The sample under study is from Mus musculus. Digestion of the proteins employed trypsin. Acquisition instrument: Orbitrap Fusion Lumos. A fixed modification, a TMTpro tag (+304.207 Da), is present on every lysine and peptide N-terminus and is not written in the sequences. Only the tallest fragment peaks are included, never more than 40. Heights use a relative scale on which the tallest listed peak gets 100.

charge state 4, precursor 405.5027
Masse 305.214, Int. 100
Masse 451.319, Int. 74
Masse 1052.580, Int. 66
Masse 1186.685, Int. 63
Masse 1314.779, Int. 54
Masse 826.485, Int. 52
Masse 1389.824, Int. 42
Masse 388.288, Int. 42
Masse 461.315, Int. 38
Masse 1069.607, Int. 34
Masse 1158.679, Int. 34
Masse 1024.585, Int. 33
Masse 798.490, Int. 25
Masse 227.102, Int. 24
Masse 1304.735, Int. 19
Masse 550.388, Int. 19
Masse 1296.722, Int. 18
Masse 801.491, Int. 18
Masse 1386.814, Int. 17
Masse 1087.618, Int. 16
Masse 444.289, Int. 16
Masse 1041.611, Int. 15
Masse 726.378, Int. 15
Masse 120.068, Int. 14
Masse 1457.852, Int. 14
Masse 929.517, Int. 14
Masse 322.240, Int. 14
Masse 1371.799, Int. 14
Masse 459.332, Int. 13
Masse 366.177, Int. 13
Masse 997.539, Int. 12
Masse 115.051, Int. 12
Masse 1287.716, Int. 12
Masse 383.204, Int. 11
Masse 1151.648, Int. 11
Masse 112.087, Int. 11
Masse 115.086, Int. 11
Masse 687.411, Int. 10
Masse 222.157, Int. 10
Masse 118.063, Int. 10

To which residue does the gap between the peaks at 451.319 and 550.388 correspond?
The distance between the peaks is 99.069, which fits the residue mass of valine (V), 99.068.

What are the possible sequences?
RPERPEVK [almost certain]

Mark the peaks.
m/z 305.214: intact tag
m/z 451.319: y1
m/z 1052.580: b6-NH3
m/z 826.485: b4-NH3
m/z 461.315: b1
m/z 1069.607: b6
m/z 1158.679: y7
m/z 550.388: y2
m/z 1041.611: a6
m/z 383.204: internal PER
m/z 1151.648: b7-NH3
m/z 112.087: R-NH3 immonium
m/z 687.411: b3

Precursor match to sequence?
The calculated value is m/z 405.5026, and the resulting error is +0.3 ppm.

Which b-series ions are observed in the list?
b1, b3 and b6.